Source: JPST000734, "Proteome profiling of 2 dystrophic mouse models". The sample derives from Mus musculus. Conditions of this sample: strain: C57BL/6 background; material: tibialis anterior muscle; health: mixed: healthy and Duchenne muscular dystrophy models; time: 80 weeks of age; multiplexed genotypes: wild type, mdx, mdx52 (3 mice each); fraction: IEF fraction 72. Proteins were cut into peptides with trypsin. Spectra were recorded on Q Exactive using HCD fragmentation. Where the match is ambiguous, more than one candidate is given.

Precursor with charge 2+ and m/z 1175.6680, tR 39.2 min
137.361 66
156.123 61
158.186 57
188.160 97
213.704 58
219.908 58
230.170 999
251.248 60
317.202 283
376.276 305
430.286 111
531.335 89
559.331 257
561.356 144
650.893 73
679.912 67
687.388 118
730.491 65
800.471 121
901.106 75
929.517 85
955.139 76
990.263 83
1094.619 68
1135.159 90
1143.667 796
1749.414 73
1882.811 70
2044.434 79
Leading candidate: [+229.1629]-SIEQLEK[+229.1629]EM[+15.9949]LNGQK[+229.1629] - secure
Mods: a TMT 6/10/11-plex tag on the N-terminus, a TMT 6/10/11-plex tag on K7, oxidation on M9 and a TMT 6/10/11-plex tag on K14; Theoretical neutral mass: 2349.3182 Da; Precursor error: +1.4 ppm; Intensity explained: 72%; Bonds covered: 8 of 13; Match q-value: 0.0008; Protein: Glycerol-3-phosphate dehydrogenase [NAD(+)], cytoplasmic (Gpd1, P13707); Measured neutral mass: 2349.321 Da
Assignments:
- cleaved tag, 230.17
- b1, 317.20
- y1, 376.28
- b2, 430.29
- a3, 531.34
- b3, 559.33
- y3, 561.36
- b4, 687.39
- b5, 800.47
- b6, 929.52
- parent-CH4SO²⁺, 1143.67